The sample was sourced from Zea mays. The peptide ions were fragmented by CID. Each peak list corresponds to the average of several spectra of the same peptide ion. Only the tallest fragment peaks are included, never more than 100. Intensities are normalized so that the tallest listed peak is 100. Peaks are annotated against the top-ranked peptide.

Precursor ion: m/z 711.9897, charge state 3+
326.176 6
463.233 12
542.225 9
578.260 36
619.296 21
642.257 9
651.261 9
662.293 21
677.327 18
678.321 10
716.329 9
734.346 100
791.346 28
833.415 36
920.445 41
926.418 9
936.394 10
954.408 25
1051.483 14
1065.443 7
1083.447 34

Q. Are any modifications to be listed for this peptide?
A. Yes. To be listed: deamidation on N16.

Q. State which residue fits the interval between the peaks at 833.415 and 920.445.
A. That is a gap of 87.030, so it matches serine (S) (residue mass 87.032).

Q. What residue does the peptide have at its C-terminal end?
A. Histidine, written H.

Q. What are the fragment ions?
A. y3 +LGH 326.176 | y4 +H 463.233 | y5 +N[+0.9840] 578.260 | y6 +V 677.327 | y8 +VG 833.415 | y9 +S 920.445 | y10 +M 1051.483 | b6 619.296 | b8 +DG 791.346 | b9 +Y 954.408 | b10 +E 1083.447 | b9-H2O 936.394 | b10-H2O 1065.443 | a9 926.418 | y6+i 678.321

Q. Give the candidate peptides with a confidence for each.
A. TPTFTADGYEMSVGVN[+0.9840]HLGH, 0.98

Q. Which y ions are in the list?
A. y3, y4, y5, y6, y8, y9 and y10.

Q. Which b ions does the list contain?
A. b6, b8, b9 and b10.

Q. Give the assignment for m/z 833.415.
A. It is y8 at m/z 833.415: the last 8 residues (VGVNHLGH), charge 1+.